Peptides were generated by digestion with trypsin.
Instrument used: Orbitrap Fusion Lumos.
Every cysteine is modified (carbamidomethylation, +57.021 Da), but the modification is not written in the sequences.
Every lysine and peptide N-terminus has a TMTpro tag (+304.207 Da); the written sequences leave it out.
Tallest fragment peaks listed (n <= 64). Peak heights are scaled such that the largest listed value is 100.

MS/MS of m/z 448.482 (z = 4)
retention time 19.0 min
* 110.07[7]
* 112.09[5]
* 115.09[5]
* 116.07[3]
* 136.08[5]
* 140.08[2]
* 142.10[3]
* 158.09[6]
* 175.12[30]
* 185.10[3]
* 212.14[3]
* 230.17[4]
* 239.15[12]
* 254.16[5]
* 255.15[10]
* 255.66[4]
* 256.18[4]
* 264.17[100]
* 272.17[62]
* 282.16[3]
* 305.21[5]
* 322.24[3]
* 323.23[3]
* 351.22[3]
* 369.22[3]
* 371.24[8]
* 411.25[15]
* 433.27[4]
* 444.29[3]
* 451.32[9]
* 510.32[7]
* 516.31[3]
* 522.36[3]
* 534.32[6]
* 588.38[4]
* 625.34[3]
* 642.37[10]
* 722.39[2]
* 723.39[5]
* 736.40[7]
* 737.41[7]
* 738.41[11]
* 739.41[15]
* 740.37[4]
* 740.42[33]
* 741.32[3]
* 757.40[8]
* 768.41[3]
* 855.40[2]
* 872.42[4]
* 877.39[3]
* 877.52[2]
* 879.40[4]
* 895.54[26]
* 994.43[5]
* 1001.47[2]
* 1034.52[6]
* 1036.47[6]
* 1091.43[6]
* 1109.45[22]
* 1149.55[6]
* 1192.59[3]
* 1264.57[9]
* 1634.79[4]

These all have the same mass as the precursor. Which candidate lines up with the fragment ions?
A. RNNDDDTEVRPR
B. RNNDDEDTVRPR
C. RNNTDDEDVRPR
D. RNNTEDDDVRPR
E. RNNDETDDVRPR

Select D (RNNTEDDDVRPR). b and y ions matched to peaks: 4 for A, 4 for B, 7 for C, 10 for D and 8 for E.

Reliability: confident, 99%
Matched peaks: 112.09 [Imm-R-17], 158.09 [y1-17], 175.12 [y1], 254.16 [y2-18], 255.15 [y2-17], 255.66 [y4-17(2+)], 256.18 [VR internal], 264.17 [y4(2+)], 272.17 [y2], 305.21 [intact tag], 411.25 [y3-17], 510.32 [y4-17], 625.34 [y5-17], 642.37 [y5], 740.37 [y6-17], 757.40 [y6], 855.40 [y7-17], 872.42 [y7], 1001.47 [y8], 1034.52 [b6], 1149.55 [b7], 1264.57 [b8]